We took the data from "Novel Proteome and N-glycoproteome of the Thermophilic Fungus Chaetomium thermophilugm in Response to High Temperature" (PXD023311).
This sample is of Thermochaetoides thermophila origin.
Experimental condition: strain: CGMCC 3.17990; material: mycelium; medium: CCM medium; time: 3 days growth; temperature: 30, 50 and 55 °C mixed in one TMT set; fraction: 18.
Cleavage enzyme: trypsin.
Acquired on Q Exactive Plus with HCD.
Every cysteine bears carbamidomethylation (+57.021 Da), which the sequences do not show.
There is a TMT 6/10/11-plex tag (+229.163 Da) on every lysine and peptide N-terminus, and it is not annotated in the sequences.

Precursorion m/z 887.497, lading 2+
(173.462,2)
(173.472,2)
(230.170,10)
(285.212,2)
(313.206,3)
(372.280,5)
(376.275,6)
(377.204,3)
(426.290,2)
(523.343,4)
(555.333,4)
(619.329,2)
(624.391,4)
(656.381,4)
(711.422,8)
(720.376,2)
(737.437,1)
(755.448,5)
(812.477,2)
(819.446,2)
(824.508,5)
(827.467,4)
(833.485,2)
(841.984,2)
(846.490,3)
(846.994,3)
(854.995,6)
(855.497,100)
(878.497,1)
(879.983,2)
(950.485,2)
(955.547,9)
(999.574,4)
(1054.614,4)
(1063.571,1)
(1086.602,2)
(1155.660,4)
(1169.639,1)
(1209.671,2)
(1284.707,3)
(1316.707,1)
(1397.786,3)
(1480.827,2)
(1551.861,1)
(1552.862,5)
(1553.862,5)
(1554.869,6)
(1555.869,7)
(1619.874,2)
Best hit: M[Oxidation]IETVMLSTFK, very high, 99%
Mods: oxidation on M1
Cleavages seen: 10 of 10
Protein: GrpE protein homolog (CTHT_0016060, G0S257)
Residues the ladder does not order: none
Marked peaks: whole tag = 230.17, y1 = 376.28, b1 = 377.20, b2-CH4SO = 426.29, y2 = 523.34, b3-CH4SO = 555.33, b3 = 619.33, y3 = 624.39, b4-CH4SO = 656.38, y4 = 711.42, b4 = 720.38, b5-CH4SO = 755.45, b5 = 819.45, y5 = 824.51, precursor-CH4SO²⁺ = 855.50, precursor-H2O²⁺ = 878.50, b6 = 950.49, y6 = 955.55, b7-CH4SO = 999.57, y7 = 1054.61, b7 = 1063.57, b8-CH4SO = 1086.60, y8 = 1155.66, y9 = 1284.71, y10 = 1397.79